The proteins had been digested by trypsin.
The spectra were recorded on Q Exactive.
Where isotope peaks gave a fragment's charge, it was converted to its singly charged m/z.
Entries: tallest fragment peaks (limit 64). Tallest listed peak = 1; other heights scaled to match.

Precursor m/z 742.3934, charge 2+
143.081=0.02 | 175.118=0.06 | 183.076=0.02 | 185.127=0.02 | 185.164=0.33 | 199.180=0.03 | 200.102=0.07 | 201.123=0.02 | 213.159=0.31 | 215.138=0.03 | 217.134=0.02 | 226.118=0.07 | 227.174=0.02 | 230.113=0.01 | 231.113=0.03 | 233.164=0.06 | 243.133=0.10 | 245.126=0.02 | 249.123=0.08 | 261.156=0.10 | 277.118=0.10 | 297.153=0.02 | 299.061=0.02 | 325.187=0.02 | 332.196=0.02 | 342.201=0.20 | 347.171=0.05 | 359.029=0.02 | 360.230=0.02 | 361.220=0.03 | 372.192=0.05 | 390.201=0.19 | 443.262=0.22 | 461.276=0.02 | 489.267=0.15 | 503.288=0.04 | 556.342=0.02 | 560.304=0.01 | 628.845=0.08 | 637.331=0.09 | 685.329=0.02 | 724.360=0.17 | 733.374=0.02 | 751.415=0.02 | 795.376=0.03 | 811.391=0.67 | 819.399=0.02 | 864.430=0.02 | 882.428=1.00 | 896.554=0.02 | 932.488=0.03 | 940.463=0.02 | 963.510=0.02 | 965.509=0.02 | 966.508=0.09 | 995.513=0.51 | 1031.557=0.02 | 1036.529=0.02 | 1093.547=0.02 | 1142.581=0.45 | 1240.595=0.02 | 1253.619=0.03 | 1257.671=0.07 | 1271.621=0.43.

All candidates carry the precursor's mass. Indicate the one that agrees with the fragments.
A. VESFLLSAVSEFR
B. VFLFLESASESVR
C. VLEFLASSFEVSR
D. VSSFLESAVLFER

VLEFLASSFEVSR, listed as C.

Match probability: 99%
Fragment assignments:
175.118,y1
361.220,y3
637.331,y5
724.360,y6
811.391,y7
882.428,y8
995.513,y9
1142.581,y10
1271.621,y11
213.159,b2
342.201,b3
489.267,b4
245.126,y2-NH3
1253.619,y11-H2O
185.164,a2
461.276,a4
185.127,int LA
215.138,int LE-CO
243.133,int LE
249.123,int EF-CO
277.118,int EF
332.196,int FLA
372.192,int LEF-H2O
390.201,int LEF
503.288,int LEFL